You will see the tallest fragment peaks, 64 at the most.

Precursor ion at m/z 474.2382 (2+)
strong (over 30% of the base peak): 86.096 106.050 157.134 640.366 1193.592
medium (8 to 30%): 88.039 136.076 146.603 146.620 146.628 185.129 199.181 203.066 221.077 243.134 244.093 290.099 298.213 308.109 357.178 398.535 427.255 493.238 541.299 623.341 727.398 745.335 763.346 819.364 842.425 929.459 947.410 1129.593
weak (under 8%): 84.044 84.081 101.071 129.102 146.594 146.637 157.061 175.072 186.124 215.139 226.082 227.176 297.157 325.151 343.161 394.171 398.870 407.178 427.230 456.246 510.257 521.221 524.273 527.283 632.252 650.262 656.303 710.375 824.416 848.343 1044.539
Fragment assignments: 106.050 = y(1) +S | 221.077 = y(2) +D | 308.109 = y(3) +S | 407.178 = y(4) +V | 521.221 = y(5) +N | 650.262 = y(6) +E | 763.346 = y(7) +I | 185.129 = b(2) +AL | 298.213 = b(3) +I | 427.255 = b(4) +E | 541.299 = b(5) +N | 640.366 = b(6) +V | 727.398 = b(7) +S | 842.425 = b(8) +D | 88.039 = y(1)-H2O | 203.066 = y(2)-H2O | 290.099 = y(3)-H2O | 632.252 = y(6)-H2O | 745.335 = y(7)-H2O | 524.273 = b(5)-NH3 | 623.341 = b(6)-NH3 | 710.375 = b(7)-NH3 | 824.416 = b(8)-H2O | 157.134 = a(2) | 199.181 = int LI-CO | 215.139 = int IE-CO | 226.082 = int EN-H2O | 227.176 = int LI | 243.134 = int IE | 244.093 = int EN | 325.151 = int ENV-H2O | 343.161 = int ENV | 357.178 = int IEN | 456.246 = int IENV | 84.044 = Imm-E-H2O | 86.096 = Imm-L/I
Putative IDs:
#1 ALIENVSDS (firm, 99%)
Formula: C39H66N10O17 | Theoretical neutral mass: 946.4607 Da | Mass error: +1.2 ppm | Share of listed intensity explained: 63% | Measured neutral mass: 946.462 Da | Order not fixed by the main ion series: A1-L2

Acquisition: Source organism: Homo sapiens. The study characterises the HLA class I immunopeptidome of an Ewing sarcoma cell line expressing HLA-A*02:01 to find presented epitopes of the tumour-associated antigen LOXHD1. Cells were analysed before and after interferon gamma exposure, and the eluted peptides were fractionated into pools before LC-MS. The sample: run type: fraction series; strain: SK-N-MC expressing HLA-A*02:01; material: cells; health: Ewing sarcoma; treatment: untreated; extract: HLA class I peptides (bb7.2 immunoprecipitation); fraction: 4. The samples were not digested with a protease. Acquisition instrument: Orbitrap Fusion.